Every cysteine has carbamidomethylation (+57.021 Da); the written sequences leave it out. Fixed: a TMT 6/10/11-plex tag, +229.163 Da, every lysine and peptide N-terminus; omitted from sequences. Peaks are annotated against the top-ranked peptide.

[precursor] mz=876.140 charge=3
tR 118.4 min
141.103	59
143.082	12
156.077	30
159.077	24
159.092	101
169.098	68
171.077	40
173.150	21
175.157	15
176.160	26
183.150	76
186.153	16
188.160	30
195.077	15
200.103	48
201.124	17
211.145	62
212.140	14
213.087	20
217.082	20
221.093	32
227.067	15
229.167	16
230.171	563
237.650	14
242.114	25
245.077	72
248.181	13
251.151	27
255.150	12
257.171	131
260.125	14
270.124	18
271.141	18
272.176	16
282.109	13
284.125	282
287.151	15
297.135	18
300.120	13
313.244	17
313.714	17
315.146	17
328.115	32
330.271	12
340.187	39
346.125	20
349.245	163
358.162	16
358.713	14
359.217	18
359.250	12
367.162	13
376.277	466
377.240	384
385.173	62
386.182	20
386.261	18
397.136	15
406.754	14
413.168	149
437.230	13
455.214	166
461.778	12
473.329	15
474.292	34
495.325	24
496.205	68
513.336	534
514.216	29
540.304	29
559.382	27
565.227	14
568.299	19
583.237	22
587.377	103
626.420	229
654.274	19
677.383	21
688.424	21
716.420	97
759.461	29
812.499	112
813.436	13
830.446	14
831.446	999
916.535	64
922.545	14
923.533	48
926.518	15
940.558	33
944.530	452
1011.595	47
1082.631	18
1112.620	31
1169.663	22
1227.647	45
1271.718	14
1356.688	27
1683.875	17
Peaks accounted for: 376.28 [y1 +K], 513.34 [y2 +H], 257.17 [y2++], 626.42 [y3 +L], 313.71 [y3++], 812.50 [y4 +W], 406.75 [y4++], 940.56 [y5 +Q], 1011.60 [y6 +A], 1082.63 [y7 +A], 1169.66 [y8 +S], 377.24 [b1 +F], 474.29 [b2 +P], 587.38 [b3 +L], 716.42 [b4 +E], 831.45 [b5 +D], 944.53 [b6 +I], 1112.62 [b8 +PA], 1227.65 [b9 +D], 1356.69 [b10 +E], 359.25 [y1-NH3], 495.33 [y2-H2O], 923.53 [y5-NH3], 813.44 [b5-H2O], 926.52 [b6-H2O], 349.25 [a1], 559.38 [a3], 688.42 [a4], 916.54 [a6], 141.10 [int(PA-CO)], 143.08 [int(AA)], 159.08 [int(SA)], 169.10 [int(PA)], 183.15 [int(PL-CO)], 200.10 [int(AQ)], 211.15 [int(PL)], 217.08 [int(ED-CO)], 227.07 [int(ED-H2O)], 242.11 [int(TSA-H2O)], 245.08 [int(ED)], 251.15 [int(LH)], 260.13 [int(TSA)], 271.14 [int(AAQ)], 284.13 [int(PAD)], 287.15 [int(QW-CO)], 315.15 [int(QW)], 328.12 [int(DET-H2O)], 340.19 [int(PLE)], 346.13 [int(DET)], 358.16 [int(LED)], 386.18 [int(AQW)], 413.17 [int(PADE)], 437.23 [int(WLH)], 455.21 [int(PLED)], 514.22 [int(PADET)], 568.30 [int(PLEDI)], 159.09 [imm W], 230.17 [intact tag]
First choice: FPLEDIPADETSAAQWLHK
Confidence: secure
Calculated mass: 2625.3844 Da; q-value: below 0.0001; Observed mass: 2625.398 Da; Order taken from the database: P7-A8

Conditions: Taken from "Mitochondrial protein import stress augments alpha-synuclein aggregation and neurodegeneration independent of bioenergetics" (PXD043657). The sample analysed here came from Mus musculus. Triton X-100 insoluble spinal cord fraction, EasyPep trypsin/Lys-C digestion, TMT labelling, pooled, high-pH reversed-phase fractionation into 8 fractions, 135 min nanoLC gradient, Orbitrap Fusion Lumos, MS2 at 50k resolution. Experimental condition: material: spinal cord, Triton X-100 insoluble fraction; extract: 0.5% Triton X-100 insoluble fraction. Proteins were digested with trypsin. MS/MS acquired on Orbitrap Fusion Lumos.